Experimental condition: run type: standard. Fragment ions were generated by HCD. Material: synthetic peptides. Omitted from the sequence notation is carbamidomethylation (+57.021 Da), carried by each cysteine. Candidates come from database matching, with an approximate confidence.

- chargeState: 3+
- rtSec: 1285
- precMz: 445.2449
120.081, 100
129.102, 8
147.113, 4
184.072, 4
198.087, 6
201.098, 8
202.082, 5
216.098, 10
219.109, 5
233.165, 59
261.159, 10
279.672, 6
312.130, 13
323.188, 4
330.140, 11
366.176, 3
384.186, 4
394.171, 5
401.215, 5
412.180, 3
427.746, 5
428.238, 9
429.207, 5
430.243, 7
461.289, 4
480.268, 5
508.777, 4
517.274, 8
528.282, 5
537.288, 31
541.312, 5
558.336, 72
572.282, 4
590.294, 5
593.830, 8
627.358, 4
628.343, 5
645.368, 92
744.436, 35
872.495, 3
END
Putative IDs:
1. FLGGSQVSPSRAK	0.99
Modified residues: none
Elemental formula: C58H96N18O18
Error: -1.6 ppm
Intensity explained: 88%
Cleavages seen: 9 of 12
Precursor neutral mass: 1332.713 Da
Stretches of unproven order: P9-A12
Ion assignments: 120.081 [imm(F)] | 129.102 [y1-H2O] | 147.113 [y1] | 184.072 [internal GGS-H2O] | 198.087 [internal SQ-H2O] | 202.082 [internal GGS] | 216.098 [internal SQ] | 233.165 [a2] | 261.159 [b2] | 279.672 [y5^2+] | 323.188 [y6^2+] | 330.140 [internal GGSQ] | 427.746 [y8-H2O^2+] | 428.238 [y8-NH3^2+] | 480.268 [y9^2+] | 508.777 [y10^2+] | 528.282 [y11-H2O^2+] | 537.288 [y11^2+] | 541.312 [y5-NH3] | 558.336 [y5] | 572.282 [b6-H2O] | 590.294 [b6] | 593.830 [y12^2+] | 627.358 [y6-H2O] | 628.343 [y6-NH3] | 645.368 [y6] | 744.436 [y7] | 872.495 [y8]